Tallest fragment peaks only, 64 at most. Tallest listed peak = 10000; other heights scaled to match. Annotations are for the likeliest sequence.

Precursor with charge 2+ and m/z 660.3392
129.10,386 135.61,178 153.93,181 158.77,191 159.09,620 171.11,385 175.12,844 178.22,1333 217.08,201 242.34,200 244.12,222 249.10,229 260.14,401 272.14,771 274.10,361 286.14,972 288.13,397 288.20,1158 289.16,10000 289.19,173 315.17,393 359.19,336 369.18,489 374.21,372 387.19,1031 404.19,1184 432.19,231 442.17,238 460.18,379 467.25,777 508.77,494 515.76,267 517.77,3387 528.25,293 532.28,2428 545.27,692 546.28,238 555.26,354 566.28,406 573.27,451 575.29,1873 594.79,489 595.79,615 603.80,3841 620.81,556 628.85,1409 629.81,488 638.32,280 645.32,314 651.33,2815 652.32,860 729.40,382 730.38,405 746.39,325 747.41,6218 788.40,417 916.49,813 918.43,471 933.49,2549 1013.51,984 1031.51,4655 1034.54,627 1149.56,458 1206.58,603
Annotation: 175.12 -> y1 +R, 289.16 -> y2 +N, 404.19 -> y3 +D, 532.28 -> y4 +K, 747.41 -> y6 +SK, 374.21 -> y6++, 933.49 -> y7 +W, 467.25 -> y7++, 1034.54 -> y8 +T, 517.77 -> y8++, 1149.56 -> y9 +D, 575.29 -> y9++, 1206.58 -> y10 +G, 603.80 -> y10++, 171.11 -> b2 +IG, 286.14 -> b3 +D, 387.19 -> b4 +T, 573.27 -> b5 +W, 788.40 -> b7 +SK, 916.49 -> b8 +K, 1031.51 -> b9 +D, 272.14 -> y2-NH3, 729.40 -> y6-H2O, 730.38 -> y6-NH3, 508.77 -> y8-H2O++, 566.28 -> y9-H2O++, 594.79 -> y10-H2O++, 369.18 -> b4-H2O, 555.26 -> b5-H2O, 1013.51 -> b9-H2O, 359.19 -> a4, 545.27 -> a5, 651.33 -> precursor-H2O++, 217.08 -> int DT, 260.14 -> int TW-CO, 274.10 -> int GDT, 288.13 -> int TW, 460.18 -> int GDTW, 159.09 -> immonium W
Top hit: IGDTWSKKDNR - 0.99
Calculated mass: 1318.6630 Da | Matched intensity: 83% | Protein: Fibronectin (FN1, G7N8U7) | Taxon: Macaca mulatta | Observed mass: 1318.664 Da

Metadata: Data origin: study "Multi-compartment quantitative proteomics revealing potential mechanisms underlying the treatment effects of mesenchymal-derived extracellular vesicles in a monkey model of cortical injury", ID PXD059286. organism=Macaca mulatta. The peptides result from digestion with trypsin. Instrument and fragmentation method: Orbitrap Fusion Lumos, HCD.